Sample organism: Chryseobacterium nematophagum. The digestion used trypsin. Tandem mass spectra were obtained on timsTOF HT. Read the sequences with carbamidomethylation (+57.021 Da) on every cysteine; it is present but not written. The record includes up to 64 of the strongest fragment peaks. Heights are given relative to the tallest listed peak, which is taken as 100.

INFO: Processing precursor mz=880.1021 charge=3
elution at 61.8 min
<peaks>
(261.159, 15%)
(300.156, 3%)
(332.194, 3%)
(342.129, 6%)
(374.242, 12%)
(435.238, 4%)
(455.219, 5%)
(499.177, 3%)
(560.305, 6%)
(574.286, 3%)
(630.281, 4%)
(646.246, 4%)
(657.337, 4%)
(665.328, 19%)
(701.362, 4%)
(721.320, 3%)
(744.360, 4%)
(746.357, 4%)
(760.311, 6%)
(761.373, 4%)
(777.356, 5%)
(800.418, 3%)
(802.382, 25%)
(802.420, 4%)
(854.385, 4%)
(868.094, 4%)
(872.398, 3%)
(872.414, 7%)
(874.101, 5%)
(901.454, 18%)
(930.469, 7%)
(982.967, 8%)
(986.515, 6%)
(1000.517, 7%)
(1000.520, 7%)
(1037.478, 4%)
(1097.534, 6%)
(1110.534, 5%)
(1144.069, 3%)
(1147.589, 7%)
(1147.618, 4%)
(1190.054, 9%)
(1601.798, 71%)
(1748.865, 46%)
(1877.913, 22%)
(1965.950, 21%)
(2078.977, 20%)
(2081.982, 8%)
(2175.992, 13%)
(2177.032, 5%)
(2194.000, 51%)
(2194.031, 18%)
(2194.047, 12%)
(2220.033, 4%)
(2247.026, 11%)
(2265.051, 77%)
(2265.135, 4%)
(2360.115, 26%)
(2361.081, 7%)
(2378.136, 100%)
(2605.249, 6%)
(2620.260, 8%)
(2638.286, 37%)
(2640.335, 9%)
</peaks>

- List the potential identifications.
  FLLADNSEFPEDLFVVHTEYPR
Confidence: high

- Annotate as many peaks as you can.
  261.159  b2
300.156  int(LAD)
342.129  int(PED)
374.242  b3
435.238  y3
560.305  b5
657.337  b6-NH3
665.328  y5
744.360  b7-NH3
761.373  b7
802.382  y6
872.414  b8-H2O
874.101  parent-H2O+++
901.454  y7
930.469  y15-H2O++
982.967  y16++
1000.520  y8
1037.478  b9
1147.589  y9
1601.798  y13
1748.865  y14
1877.913  y15
2078.977  y17
2175.992  y18-H2O
2194.000  y18
2247.026  y19-H2O
2265.051  y19
2360.115  y20-H2O
2361.081  y20-NH3
2378.136  y20
2638.286  parent

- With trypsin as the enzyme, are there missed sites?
  Count: 0.

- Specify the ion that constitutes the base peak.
  Peak at m/z 2378.136, assigned y20: the last 20 residues (LADNSEFPEDLFVVHTEYPR), charge 1+.

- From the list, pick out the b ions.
  b2, b3, b5, b7 and b9.

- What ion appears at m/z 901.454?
  m/z 901.454 = y7; the last 7 residues (VHTEYPR), charge 1+.